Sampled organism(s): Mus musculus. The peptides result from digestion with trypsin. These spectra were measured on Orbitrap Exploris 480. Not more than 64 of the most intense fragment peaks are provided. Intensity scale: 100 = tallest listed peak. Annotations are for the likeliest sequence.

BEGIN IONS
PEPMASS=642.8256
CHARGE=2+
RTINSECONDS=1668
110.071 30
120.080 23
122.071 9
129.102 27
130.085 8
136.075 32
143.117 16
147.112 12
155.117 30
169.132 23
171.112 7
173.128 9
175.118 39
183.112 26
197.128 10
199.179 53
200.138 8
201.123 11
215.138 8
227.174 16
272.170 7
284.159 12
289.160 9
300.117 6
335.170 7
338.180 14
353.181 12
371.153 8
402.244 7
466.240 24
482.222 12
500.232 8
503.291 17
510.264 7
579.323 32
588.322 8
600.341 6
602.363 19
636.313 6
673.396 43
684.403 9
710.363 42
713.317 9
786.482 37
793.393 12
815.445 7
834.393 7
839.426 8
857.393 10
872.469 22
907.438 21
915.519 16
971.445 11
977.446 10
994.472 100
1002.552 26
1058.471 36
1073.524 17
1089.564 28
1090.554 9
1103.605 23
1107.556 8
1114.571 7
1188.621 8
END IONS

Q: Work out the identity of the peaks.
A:
imm. Y: 136.075
y1: 175.118
a2: 199.179
b2: 227.174
y2: 338.180
y3: 466.240
y4: 579.323
y5: 710.363
y6-CH4SO: 793.393
y6: 857.393
y7-CH4SO: 907.438
y7: 971.445
y8-CH4SO: 994.472
y8: 1058.471
y9-CH4SO: 1107.556

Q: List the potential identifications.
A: LLSNM[Oxidation]MLQYR (almost certain)

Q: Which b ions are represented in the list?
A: b2.

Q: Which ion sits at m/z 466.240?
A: Identity of m/z 466.240: y3 - the last 3 residues (QYR), charge 1+.

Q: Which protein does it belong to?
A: Proteasome subunit beta type-8 (Psmb8, P28063), residues 154 to 163.